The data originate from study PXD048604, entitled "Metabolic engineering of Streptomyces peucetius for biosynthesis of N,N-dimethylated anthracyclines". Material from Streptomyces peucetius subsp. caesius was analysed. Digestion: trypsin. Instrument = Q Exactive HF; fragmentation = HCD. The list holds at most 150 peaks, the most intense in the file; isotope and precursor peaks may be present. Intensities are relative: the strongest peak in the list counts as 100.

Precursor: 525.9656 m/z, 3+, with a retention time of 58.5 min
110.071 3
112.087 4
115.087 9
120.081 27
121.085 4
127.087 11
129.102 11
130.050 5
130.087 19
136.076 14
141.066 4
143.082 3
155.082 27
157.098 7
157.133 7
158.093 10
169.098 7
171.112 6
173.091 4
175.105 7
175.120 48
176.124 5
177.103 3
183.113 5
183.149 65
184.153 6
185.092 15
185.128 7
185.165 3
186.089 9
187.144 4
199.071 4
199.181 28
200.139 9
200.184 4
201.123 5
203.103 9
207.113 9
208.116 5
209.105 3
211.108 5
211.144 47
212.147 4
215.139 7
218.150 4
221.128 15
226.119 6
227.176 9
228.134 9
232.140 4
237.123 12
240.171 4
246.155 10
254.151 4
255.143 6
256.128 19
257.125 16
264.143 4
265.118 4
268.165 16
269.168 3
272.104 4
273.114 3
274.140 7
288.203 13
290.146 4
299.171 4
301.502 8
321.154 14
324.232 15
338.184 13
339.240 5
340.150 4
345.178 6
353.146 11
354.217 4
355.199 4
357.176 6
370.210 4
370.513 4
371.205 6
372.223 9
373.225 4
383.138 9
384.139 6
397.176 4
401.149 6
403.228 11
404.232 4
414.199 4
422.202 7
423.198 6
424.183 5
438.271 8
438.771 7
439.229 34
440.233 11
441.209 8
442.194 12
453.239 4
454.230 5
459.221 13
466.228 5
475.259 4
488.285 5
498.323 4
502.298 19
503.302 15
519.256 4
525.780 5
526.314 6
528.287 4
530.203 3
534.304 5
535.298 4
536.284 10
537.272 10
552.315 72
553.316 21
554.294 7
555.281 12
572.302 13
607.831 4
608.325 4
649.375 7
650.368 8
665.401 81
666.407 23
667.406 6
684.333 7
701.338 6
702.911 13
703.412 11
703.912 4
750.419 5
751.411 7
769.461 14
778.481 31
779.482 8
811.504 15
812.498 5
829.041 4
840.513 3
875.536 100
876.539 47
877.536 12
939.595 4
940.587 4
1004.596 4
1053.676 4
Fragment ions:
mz,ion
112.09,imm. R-NH3
115.09,int. AA-CO
136.08,imm. Y
143.08,int. AA
155.08,int. TA-H2O
158.09,y1-NH3
173.09,int. TA
175.11,a2
175.12,y1
176.12,y1 13C
183.15,int. PL-CO
184.15,int. PL-CO 13C
185.09,b2-H2O
186.09,int. AN
187.14,int. LT-CO
199.18,int. LL-CO
200.14,int. NL-CO
200.18,int. LL-CO 13C
203.10,b2
211.14,int. PL
212.15,int. PL 13C
215.14,int. LT
227.18,int. LL
228.13,int. NL
237.12,int. TY-CO
256.13,b3-H2O
257.13,int. AAN
265.12,int. TY
274.14,b3
299.17,int. ANL
321.15,y2-NH3
338.18,y2
345.18,b4
357.18,int. NLE
370.21,int. AANL
422.20,y3-NH3
438.27,y7²⁺
438.77,y7²⁺ 13C
439.23,y3
440.23,y3 13C
441.21,b5-H2O
442.19,b5-NH3
454.23,int. NLEP
459.22,b5
534.30,y4-H2O
552.32,y4
553.32,y4 13C
554.29,b6-H2O
555.28,b6-NH3
572.30,b6
665.40,y5
666.41,y5 13C
667.41,y5 13C2
701.34,b7
778.48,y6
779.48,y6 13C
875.54,y7
876.54,y7 13C
877.54,y7 13C2
ID: TTAANLEPLLLTYR
Confidence in the match: secure, 99%
PTMs: none
Calculated mass: 1574.8668 Da
Mass error: +5.2 ppm
Explained intensity: 62%
Cleavages seen: 12 of 13
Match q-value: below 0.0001
Protein's organism: Streptomyces peucetius
Residues the ladder does not order: none